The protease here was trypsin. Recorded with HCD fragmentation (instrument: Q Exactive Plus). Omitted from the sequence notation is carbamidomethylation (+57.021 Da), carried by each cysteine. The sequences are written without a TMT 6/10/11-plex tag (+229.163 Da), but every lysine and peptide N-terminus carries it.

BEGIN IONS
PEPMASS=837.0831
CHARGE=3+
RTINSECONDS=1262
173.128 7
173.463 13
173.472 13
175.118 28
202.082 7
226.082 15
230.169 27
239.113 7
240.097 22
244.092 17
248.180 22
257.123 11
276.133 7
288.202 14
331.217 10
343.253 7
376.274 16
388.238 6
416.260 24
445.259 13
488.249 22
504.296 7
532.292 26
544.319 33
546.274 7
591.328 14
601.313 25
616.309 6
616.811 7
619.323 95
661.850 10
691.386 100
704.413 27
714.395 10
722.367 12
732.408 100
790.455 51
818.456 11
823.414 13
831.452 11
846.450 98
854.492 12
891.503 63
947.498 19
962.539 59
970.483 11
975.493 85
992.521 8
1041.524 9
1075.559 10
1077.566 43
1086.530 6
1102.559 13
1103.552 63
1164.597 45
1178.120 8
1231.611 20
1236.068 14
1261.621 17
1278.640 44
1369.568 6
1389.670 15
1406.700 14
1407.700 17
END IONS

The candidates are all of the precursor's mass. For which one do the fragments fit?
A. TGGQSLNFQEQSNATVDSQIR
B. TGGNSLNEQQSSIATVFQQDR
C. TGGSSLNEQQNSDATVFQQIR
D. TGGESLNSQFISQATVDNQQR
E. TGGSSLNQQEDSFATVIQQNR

Result: C, TGGSSLNEQQNSDATVFQQIR.

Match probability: 0.99
Fragment annotation: 175.118 y1+, 202.082 internal-NS, 226.082 internal-NE-H2O, 230.169 cleaved tag, 244.092 internal-NE, 257.123 internal-QQ, 276.133 internal-FQ, 288.202 y2+, 331.217 b1+, 388.238 b2+, 416.260 y3+, 445.259 b3+, 504.296 a4+, 532.292 b4+, 544.319 y4+, 591.328 a5+, 601.313 b5-H2O+, 619.323 b5+, 691.386 y5+, 704.413 a6+, 714.395 b6-H2O+, 732.408 b6+, 790.455 y6+, 818.456 a7+, 846.450 b7+, 891.503 y7+, 947.498 a8+, 962.539 y8+, 975.493 b8+, 1075.559 a9+, 1077.566 y9+, 1086.530 b9-NH3+, 1103.552 b9+, 1164.597 y10+, 1231.611 b10+, 1261.621 y11-NH3+, 1278.640 y11+, 1389.670 y12-NH3+, 1406.700 y12+, 1407.700 y12+ isotope